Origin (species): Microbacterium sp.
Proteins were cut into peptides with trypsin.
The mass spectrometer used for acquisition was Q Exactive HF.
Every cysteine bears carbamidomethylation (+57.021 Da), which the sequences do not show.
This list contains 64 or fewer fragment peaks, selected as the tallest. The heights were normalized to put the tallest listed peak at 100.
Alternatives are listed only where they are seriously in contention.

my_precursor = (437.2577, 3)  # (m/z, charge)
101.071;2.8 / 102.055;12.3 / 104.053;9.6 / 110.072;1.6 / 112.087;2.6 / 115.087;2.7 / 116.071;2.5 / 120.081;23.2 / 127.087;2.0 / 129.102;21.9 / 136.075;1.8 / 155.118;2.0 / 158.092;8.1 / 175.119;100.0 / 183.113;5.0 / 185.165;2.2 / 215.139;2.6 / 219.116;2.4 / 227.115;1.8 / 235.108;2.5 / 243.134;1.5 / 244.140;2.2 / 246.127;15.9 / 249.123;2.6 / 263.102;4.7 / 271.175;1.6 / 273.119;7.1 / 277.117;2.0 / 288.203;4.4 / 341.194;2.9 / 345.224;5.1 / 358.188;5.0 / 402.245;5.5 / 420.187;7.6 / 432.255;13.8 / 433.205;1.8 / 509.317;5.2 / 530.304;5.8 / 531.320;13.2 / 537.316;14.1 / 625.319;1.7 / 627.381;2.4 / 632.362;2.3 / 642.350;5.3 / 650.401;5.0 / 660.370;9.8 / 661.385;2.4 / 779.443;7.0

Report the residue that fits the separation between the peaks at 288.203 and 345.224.
They sit 57.021 apart, and that matches glycine (G) (residue mass 57.021).

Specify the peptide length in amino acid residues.
It has 12 residues.

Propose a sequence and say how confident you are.
SRPPVLEVSGLR, 99%

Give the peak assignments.
175.119: y1 | 537.316: b5 | 432.255: y4 | 531.320: y5 | 102.055: immonium E | 660.370: y6 | 158.092: y1-NH3 | 779.443: b7 | 642.350: y6-H2O | 509.317: a5 | 345.224: y3 | 650.401: b6 | 288.203: y2 | 341.194: b3 | 215.139: internal-LE-CO | 112.087: immonium R-NH3 | 244.140: b2 | 227.115: b2-NH3 | 271.175: y2-NH3 | 243.134: internal-LE